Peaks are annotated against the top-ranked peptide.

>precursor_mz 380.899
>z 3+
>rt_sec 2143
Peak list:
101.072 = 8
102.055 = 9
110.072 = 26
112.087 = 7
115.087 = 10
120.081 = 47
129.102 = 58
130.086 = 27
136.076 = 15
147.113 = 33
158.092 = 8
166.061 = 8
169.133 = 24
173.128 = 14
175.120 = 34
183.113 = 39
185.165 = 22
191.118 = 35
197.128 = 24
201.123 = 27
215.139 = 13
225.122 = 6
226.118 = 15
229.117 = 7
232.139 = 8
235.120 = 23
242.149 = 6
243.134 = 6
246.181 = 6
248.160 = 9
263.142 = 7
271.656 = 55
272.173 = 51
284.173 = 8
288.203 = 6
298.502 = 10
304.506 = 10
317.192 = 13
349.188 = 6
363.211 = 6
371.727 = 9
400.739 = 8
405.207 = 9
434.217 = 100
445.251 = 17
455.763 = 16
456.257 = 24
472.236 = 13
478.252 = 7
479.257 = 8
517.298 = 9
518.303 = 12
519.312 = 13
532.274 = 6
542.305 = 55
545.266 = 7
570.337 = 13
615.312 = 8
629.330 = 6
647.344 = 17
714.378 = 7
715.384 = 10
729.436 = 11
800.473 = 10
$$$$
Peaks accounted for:
101.072,Q immonium
112.087,R-NH3 immonium
158.092,y1-NH3
175.120,y1
185.165,a2
288.203,y2
400.739,y7++
456.257,y8-NH3++
570.337,y4-NH3
729.436,y6
800.473,y7
Assignment: VLQAAAK(cam)NIR
Estimated confidence: 40%

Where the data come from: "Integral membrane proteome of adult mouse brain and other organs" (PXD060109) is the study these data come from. This sample is of Mus musculus origin. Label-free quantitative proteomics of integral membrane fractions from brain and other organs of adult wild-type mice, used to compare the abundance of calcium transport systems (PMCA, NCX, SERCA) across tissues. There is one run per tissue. The sample: genotype: wild type; material: forebrain; extract: integral membrane fraction (carbonate-extracted); time: adult. The sample was digested using trypsin.